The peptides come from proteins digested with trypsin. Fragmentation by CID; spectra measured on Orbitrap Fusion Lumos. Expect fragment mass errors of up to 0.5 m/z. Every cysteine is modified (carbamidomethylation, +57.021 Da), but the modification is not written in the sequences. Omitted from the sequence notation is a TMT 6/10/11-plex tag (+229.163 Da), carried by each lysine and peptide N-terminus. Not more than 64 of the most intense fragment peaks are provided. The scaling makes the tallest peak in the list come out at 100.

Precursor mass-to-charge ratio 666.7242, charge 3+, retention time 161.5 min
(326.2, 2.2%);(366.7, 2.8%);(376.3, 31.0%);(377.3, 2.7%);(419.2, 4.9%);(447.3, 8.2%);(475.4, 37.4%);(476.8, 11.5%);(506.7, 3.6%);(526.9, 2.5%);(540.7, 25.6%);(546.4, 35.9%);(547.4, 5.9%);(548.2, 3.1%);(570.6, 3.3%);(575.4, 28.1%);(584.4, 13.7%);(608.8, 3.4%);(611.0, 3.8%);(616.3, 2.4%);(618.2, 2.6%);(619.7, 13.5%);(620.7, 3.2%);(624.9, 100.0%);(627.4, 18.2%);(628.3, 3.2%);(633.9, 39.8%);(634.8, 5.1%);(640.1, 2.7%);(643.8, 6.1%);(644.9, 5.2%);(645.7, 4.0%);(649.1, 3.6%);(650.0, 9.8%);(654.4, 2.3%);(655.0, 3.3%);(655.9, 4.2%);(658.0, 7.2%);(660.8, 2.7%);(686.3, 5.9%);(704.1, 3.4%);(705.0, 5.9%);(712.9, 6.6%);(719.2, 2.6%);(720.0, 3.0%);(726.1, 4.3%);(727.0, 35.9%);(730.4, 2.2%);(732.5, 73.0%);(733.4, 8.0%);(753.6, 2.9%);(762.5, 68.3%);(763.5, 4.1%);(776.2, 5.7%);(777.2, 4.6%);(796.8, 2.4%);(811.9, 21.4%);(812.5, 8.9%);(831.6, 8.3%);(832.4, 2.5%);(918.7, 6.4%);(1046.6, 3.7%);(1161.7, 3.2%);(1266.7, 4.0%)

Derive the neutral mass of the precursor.
Applying (m/z − 1.00728) × 3 yields 1997.151 Da.

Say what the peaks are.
{"376.3": "y1", "475.4": "y2", "546.4": "y3", "732.5": "y4", "366.7": "y4 2+", "831.6": "y5", "918.7": "y6", "1046.6": "y7", "1161.7": "y8", "686.3": "y10 2+", "627.4": "b3", "419.2": "b5 2+", "476.8": "b6 2+", "540.7": "b7 2+", "584.4": "b8 2+", "1266.7": "b9", "633.9": "b9 2+", "727.0": "b10 2+", "762.5": "b11 2+", "811.9": "b12 2+", "575.4": "b8-H2O 2+", "624.9": "b9-H2O 2+", "377.3": "y1 isotope", "547.4": "y3 isotope", "628.3": "b3 isotope", "733.4": "y4 isotope", "832.4": "y5 isotope"}

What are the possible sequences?
1. LFHPLDQSVWAVK: confident, 99%

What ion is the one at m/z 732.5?
At m/z 732.5: y4, corresponding to the last 4 residues (WAVK), charge 1+.